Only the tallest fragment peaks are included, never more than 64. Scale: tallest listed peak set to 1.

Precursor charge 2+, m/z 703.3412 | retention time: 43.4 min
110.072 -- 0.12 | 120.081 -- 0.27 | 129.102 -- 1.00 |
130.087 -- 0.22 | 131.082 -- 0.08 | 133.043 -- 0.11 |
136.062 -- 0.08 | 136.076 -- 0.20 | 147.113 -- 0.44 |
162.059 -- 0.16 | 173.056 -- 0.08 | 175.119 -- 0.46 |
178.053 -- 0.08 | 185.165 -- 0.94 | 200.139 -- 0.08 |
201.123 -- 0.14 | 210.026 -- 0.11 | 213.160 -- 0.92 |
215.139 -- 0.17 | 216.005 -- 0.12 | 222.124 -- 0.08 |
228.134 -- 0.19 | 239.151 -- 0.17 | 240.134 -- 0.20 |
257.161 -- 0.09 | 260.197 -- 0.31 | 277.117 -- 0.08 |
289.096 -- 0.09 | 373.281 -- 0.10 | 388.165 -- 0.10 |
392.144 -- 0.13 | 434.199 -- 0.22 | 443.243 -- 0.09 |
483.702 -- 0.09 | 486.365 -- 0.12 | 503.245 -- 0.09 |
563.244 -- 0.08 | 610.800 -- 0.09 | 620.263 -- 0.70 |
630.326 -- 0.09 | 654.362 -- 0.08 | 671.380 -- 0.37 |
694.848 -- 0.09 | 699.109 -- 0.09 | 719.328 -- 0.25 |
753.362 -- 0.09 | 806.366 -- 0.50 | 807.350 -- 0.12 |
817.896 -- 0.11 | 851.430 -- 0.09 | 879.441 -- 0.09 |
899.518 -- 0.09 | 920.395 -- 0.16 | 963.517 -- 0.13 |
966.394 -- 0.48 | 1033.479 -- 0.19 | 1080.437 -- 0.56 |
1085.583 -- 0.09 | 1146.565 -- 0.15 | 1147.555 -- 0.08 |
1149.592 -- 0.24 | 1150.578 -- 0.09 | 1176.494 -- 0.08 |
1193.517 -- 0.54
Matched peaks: 175.119 y1, 434.199 y4, 563.244 y5, 620.263 y6, 719.328 y7, 806.366 y8, 966.394 y9, 483.702 y9++, 1080.437 y10, 1193.517 y11, 213.160 b2, 1176.494 y11-NH3, 185.165 a2, 173.056 int GD, 200.139 int LN-CO, 228.134 int LN, 388.165 int LNC[+57.0215], 133.043 immonium C(cam)
Possible sequences:
* LVLNC[+57.0215]SVGESGDR, 0.99
Modified residues: carbamidomethylation on C5
Theoretical neutral mass: 1404.6667 Da
Share of listed intensity explained: 47%
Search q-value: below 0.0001
Source protein: 50S ribosomal protein L5, chloroplastic (Esi_0175_0012, D7FN46)
Residues: 17-29
Measured neutral mass: 1404.668 Da
Probably co-isolated: KQWSQM[+15.9949]DIIIK [z=2] - 147.113 y1, 257.161 b2, 260.197 y2, 373.281 y3, 443.243 b3, 486.365 y4, 920.395 b7, 963.517 y8, 1033.479 b8, 1146.565 b9, 1149.592 y9

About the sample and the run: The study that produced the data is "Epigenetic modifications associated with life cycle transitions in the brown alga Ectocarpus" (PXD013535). Origin (species): Ectocarpus siliculosus. Conditions of this sample: strain: Ec32; material: histones from isolated nuclei; extract: acid-extracted histones, SDS-PAGE gel band, protease digest. Proteins were proteolysed with trypsin. Recorded with HCD fragmentation (instrument: Q Exactive HF-X).